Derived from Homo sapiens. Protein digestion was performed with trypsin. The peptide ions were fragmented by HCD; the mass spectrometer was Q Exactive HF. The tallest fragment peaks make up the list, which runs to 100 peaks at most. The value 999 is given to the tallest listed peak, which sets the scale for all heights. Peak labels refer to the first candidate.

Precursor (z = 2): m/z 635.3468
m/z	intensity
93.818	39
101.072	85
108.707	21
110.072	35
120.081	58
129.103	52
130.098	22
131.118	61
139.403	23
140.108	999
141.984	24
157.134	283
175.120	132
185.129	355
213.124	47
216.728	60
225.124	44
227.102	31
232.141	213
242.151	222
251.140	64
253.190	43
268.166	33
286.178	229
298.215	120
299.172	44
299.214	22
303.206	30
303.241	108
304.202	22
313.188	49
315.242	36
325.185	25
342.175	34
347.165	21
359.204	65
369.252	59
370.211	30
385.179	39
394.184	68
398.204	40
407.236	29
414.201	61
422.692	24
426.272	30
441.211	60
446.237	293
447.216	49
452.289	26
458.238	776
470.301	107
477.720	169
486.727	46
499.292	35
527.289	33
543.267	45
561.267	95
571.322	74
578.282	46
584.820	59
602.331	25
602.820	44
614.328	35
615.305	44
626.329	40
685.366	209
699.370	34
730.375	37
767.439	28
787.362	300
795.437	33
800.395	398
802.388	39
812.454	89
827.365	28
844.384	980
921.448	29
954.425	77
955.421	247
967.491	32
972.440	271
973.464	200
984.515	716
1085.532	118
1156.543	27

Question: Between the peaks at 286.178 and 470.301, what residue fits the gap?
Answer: The match is lysine (K) with propionylation: gap 184.123, residue mass 184.121.

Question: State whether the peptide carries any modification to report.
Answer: Yes, the peptide bears propionylation on K2 and propionylation on K3.

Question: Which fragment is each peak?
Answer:
mz,ion
175.12,y1
232.14,y2
458.24,y4
571.32,y5
685.37,y6
800.40,y7
984.52,y8
584.82,y9++
286.18,b2
470.30,b3
699.37,b5
812.45,b6
441.21,y4-NH3
967.49,y8-NH3
268.17,b2-H2O
452.29,b3-H2O
325.19,NIP internal
414.20,K(prop)DN internal

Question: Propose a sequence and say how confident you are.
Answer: TK(prop)K(prop)DNIPEGR
Conf.: highly likely, 90%